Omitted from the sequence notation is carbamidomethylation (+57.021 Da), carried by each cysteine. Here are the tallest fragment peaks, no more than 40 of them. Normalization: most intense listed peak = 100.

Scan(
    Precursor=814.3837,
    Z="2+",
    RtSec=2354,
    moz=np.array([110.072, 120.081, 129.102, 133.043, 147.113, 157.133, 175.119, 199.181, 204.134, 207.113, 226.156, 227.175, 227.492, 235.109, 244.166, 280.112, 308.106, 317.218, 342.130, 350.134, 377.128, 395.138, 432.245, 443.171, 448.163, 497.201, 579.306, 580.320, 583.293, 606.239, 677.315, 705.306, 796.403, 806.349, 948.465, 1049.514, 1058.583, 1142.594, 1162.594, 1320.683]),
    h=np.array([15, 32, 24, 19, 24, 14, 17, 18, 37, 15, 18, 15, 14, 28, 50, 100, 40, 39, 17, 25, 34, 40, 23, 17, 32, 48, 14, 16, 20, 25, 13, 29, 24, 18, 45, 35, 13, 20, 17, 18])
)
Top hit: CFSALTPDETYVPK
Confidence: near certain, 99%
Mods: only the fixed ones
Theoretical neutral mass: 1626.7600 Da
Precursor error: -4.4 ppm
Cleavages seen: 7 of 13
Protein match: Albumin (ALB, P02769)
Taxon: Bos taurus
Measured neutral mass: 1626.753 Da
Specificity: one end was not made by the enzyme
Annotation:
147.113 y1
244.166 y2
948.465 y8
1049.514 y9
1162.594 y10
308.106 b2
395.138 b3
129.102 y1-H2O
226.156 y2-H2O
377.128 b3-H2O
448.163 b4-H2O
133.043 a1
280.112 a2
207.113 internal FS-CO
235.109 internal FS
342.130 internal PDE
606.239 internal PDETY
705.306 internal PDETYV
120.081 F immonium

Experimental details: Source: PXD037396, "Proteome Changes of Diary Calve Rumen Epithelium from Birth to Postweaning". organism=Bos taurus. Recorded for this sample: strain: Holstein; material: rumen epithelium. The digestion used trypsin. Setup: Q Exactive HF, HCD.